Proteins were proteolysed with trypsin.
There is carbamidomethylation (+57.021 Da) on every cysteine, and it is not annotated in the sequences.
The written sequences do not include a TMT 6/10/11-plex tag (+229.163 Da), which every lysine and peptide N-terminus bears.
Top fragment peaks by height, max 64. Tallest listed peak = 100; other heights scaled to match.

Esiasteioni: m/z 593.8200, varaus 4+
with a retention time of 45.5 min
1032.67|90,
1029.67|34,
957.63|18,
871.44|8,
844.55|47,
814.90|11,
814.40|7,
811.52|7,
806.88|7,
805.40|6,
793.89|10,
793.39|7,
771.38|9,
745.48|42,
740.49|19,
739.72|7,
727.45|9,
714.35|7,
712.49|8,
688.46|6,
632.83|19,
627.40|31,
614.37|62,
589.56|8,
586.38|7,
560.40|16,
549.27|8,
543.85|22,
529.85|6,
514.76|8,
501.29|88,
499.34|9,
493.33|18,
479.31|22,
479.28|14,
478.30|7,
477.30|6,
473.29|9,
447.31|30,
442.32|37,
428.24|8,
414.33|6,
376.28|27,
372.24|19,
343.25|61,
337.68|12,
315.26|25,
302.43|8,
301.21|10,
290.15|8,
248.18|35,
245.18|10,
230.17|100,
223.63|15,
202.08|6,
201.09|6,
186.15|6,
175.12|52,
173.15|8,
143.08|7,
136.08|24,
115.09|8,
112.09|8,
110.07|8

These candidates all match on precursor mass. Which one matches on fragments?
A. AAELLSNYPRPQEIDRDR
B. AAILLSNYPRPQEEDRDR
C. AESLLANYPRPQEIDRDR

A, that is, AAELLSNYPRPQEIDRDR. Matched b and y ions per candidate: 11 for A, 5 for B and 6 for C.

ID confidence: 99%
Peaks accounted for: 112.09 R-NH3 immonium, 136.08 Y immonium, 175.12 y1, 223.63 y3^2+, 230.17 intact tag, 290.15 y2, 301.21 b1, 337.68 y5^2+, 372.24 b2, 428.24 y3-H2O, 473.29 a3, 501.29 b3, 514.76 y8^2+, 549.27 y13^3+, 586.38 a4, 589.56 precursor-NH3^4+, 614.37 b4, 632.83 y10-NH3^2+, 714.35 y11-NH3^2+, 727.45 b5, 771.38 y12-NH3^2+, 814.40 y13-H2O^2+, 814.90 y13-NH3^2+, 871.44 y14-NH3^2+
Likely interfering peptide: LVGQIAK/2 at m/z 593.90, with 376.28 y1, 442.32 b2, 447.31 y2, 499.34 b3, 560.40 y3, 627.40 b4, 688.46 y4, 740.49 b5, 745.48 y5, 811.52 b6, 844.55 y6